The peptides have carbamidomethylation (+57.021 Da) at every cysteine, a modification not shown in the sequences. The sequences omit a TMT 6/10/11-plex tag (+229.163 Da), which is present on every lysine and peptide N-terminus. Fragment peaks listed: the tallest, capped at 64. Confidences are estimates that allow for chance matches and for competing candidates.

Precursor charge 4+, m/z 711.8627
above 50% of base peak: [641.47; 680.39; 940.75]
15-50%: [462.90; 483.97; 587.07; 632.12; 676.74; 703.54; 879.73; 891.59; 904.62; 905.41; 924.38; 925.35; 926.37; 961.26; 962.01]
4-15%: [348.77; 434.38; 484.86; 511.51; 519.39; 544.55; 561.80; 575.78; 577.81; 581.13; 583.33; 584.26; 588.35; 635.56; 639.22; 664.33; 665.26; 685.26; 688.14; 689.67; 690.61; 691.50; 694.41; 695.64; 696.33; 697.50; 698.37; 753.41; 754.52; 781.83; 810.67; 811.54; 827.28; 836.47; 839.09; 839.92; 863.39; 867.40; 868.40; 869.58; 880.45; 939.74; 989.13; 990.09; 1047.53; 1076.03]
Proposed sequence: AAGPGLGNVAMGPR[+14.0157]QHYPYGGPYDR 0.80; or something unlisted 0.20
Precursor neutral mass: 2843.422 Da
Assignments: 462.90 = y8²⁺ | 483.97 = b9²⁺ | 583.33 = b5 | 584.26 = b5+i | 587.07 = b16³⁺ | 641.47 = b17³⁺ | 664.33 = y6 | 696.33 = b6 | 753.41 = b7 | 810.67 = y13²⁺ | 827.28 = y7 | 839.09 = y14²⁺ | 867.40 = b8 | 868.40 = b8+i | 879.73 = b16²⁺ | 904.62 = y15²⁺ | 924.38 = y8 | 939.74 = y16²⁺ | 961.26 = b17²⁺

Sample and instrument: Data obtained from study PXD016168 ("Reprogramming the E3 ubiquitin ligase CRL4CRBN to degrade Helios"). Biological source: Homo sapiens. Sample details: run type: fraction series; strain: Jurkat; material: cells; health: T-cell acute lymphoblastic leukemia cell line; time: 4 hours; tmt channels: vehicle (DMSO) x3, ALV1 1 µM, ALV2 1 µM; fraction: 6. enzyme=trypsin. Which instrument and fragmentation? Orbitrap Fusion Lumos and CID. Fragment masses are of low resolution, good to about 0.5 m/z.